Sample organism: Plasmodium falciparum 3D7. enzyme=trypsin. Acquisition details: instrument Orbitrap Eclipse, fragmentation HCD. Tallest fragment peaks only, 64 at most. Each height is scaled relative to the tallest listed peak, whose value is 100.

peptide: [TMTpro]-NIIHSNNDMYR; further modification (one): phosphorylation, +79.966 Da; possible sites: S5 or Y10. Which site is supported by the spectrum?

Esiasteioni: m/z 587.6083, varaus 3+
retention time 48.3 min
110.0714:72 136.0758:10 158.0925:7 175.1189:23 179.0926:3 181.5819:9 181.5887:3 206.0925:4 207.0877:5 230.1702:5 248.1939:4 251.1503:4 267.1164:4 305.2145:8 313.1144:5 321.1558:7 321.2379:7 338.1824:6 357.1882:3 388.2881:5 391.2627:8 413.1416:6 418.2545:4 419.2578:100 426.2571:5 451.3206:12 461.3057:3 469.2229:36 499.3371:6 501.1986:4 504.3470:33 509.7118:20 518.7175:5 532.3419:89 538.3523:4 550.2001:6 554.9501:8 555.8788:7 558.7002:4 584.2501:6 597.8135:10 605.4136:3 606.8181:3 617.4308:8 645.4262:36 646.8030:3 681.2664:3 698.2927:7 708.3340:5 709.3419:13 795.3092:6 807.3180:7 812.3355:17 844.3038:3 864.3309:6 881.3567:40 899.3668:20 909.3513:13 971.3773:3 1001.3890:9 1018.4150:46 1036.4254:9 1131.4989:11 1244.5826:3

The modification is assigned to S5: [TMTpro]-NIIHS[Phospho]NNDMYR. Ion evidence (y(3) at 469.2229, y(5) at 698.2927 and y(6) at 812.3355) fits S5, not Y10.

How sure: 99%
Annotation:
419.2578: b(1)
532.3419: b(2)
110.0714: immonium H
1018.4150: y(8)-H3PO4
881.3567: y(7)-H3PO4
645.4262: b(3)
469.2229: y(3)
504.3470: a(2)
175.1189: y(1)
509.7118: y(8)-H3PO4^2
812.3355: y(6)
1131.4989: y(9)-H3PO4
136.0758: immonium Y
597.8135: b(8)-H3PO4^2
554.9501: precursor-H3PO4^3
305.2145: intact tag
391.2627: a(1)
617.4308: a(3)
158.0925: y(1)-NH3
321.1558: y(2)-NH3
698.2927: y(5)
338.1824: y(2)
584.2501: y(4)
795.3092: y(6)-NH3
426.2571: b(5)-H3PO4^2
558.7002: y(8)^2
251.1503: internal IH
646.8030: b(8)^2
681.2664: y(5)-NH3
1244.5826: y(10)-H3PO4